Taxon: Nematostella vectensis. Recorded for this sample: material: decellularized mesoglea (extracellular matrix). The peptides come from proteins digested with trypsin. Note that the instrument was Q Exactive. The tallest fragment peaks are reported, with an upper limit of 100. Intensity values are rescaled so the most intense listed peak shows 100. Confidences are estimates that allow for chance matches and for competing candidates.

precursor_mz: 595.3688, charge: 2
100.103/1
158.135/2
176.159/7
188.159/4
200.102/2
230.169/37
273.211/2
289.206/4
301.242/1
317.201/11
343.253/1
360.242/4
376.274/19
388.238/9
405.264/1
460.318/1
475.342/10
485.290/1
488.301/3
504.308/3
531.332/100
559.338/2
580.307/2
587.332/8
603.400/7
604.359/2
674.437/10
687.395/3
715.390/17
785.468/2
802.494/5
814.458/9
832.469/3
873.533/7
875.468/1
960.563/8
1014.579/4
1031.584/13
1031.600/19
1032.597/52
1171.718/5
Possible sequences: {"[+229.1629]-SAQAQVK[+229.1629]": 0.99}
Molecular formula: C46[13C]8H94N12[15N]2O15
Monoisotopic mass: 1188.7232 Da
Species: Nematostella vectensis
Peaks accounted for:
230.169: tag ion
289.206: a1
317.201: b1
360.242: a2
376.274: y1
388.238: b2
475.342: y2
488.301: a3
559.338: a4
587.332: b4
603.400: y3
674.437: y4
687.395: a5
715.390: b5
785.468: y5-17
802.494: y5
814.458: b6
873.533: y6